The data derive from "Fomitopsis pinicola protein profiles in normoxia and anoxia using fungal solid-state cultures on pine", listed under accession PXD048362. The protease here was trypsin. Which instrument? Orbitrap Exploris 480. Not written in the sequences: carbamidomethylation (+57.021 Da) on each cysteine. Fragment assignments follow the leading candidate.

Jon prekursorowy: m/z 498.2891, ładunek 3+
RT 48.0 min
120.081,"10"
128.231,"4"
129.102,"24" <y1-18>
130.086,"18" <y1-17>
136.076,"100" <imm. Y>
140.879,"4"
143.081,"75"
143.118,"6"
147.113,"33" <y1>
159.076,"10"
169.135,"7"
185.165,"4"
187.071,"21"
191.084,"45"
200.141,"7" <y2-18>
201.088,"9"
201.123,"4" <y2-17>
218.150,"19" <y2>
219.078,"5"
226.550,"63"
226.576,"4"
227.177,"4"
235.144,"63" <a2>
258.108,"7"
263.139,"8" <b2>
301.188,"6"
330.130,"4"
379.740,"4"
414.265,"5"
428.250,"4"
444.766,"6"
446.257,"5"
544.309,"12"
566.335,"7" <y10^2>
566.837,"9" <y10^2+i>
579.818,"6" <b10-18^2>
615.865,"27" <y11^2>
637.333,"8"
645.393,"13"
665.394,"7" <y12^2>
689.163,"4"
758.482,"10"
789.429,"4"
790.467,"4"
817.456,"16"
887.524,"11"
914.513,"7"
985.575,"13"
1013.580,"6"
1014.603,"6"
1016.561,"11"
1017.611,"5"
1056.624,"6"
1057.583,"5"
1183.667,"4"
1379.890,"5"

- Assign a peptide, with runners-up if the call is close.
  * YVVSYRPTLPVAK 0.99

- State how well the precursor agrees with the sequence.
  Theoretical m/z 498.2889; mass error +0.3 ppm.

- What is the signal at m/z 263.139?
  Ion: b2. m/z: 263.139. Corresponds to the first 2 residues (YV), charge 1+.